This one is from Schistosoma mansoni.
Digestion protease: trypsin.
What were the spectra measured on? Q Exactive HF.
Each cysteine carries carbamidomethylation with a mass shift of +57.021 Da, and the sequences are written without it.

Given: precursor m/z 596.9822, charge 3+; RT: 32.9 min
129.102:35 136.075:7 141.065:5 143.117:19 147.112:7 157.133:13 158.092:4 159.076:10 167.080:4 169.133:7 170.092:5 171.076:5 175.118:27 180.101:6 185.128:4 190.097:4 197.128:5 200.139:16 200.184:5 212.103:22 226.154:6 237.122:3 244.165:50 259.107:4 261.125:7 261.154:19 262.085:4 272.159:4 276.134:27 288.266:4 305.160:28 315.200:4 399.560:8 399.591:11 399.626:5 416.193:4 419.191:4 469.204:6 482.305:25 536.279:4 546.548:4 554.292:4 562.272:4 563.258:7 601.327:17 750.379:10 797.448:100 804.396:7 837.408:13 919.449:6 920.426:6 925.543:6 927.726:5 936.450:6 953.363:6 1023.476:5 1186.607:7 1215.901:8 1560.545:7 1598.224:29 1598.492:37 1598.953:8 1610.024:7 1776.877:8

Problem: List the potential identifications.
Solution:
1. ASALM(+15.99)LNM(+15.99)KPVAQSAPK | confident

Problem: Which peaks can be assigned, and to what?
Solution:
- y1-H2O, 129.102
- b2-H2O, 141.065
- y1, 147.112
- b2, 159.076
- b3-H2O, 212.103
- y2-H2O, 226.154
- y2, 244.165
- int(SAL), 272.159
- y3, 315.200
- int(SALM(+15.99)), 419.191
- int(PVAQSA), 554.292
- y6, 601.327
- y8, 797.448
- y9, 925.543
- y11, 1186.607

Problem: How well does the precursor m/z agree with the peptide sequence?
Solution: Error -1.5 ppm vs. calculated m/z 596.9831.

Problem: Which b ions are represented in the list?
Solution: b2.

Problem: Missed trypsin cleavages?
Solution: Missed sites: 0.

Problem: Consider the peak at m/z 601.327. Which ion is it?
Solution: The annotation at m/z 601.327 is y6, which stands for the last 6 residues (AQSAPK), charge 1+.